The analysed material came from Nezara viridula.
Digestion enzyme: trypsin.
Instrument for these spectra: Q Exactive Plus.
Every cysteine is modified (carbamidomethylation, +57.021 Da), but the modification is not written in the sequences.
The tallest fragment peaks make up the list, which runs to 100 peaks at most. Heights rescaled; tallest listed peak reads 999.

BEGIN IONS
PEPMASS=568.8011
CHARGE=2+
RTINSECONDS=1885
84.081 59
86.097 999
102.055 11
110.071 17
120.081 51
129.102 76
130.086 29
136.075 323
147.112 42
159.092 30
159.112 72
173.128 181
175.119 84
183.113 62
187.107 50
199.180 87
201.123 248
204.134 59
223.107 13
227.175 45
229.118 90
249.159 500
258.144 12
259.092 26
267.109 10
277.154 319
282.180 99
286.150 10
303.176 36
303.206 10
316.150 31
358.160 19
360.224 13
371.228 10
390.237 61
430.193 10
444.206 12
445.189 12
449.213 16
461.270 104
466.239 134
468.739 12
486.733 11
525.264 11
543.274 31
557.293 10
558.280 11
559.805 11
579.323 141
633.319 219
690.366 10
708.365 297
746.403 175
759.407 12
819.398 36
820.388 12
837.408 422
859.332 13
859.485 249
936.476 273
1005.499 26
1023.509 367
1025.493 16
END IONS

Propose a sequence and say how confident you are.
ISVEELYQR, probability 99%

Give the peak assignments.
86.097 = immonium L/I | 102.055 = immonium E | 136.075 = immonium Y | 159.112 = int SV-CO | 173.128 = a2 | 175.119 = y1 | 183.113 = b2-H2O | 187.107 = int SV | 201.123 = b2 | 229.118 = int VE | 249.159 = int LY-CO | 259.092 = int EE | 277.154 = int LY | 282.180 = b3-H2O | 286.150 = y2-NH3 | 303.176 = y2 | 316.150 = int SVE | 358.160 = int VEE | 445.189 = int SVEE | 449.213 = y3-NH3 | 466.239 = y3 | 468.739 = y7^2 | 558.280 = b5 | 579.323 = y4 | 708.365 = y5 | 819.398 = y6-H2O | 820.388 = y6-NH3 | 837.408 = y6 | 936.476 = y7 | 1005.499 = y8-H2O | 1023.509 = y8

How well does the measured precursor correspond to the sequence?
Compared with the calculated m/z (568.8009), the error amounts to +0.3 ppm.

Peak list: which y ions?
y1, y2, y3, y4, y5, y6, y7 and y8.

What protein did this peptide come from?
Na(+)/K(+)-exchanging ATPase (NEZAVI_LOCUS4218, A0A9P0H178), residues 69 to 77.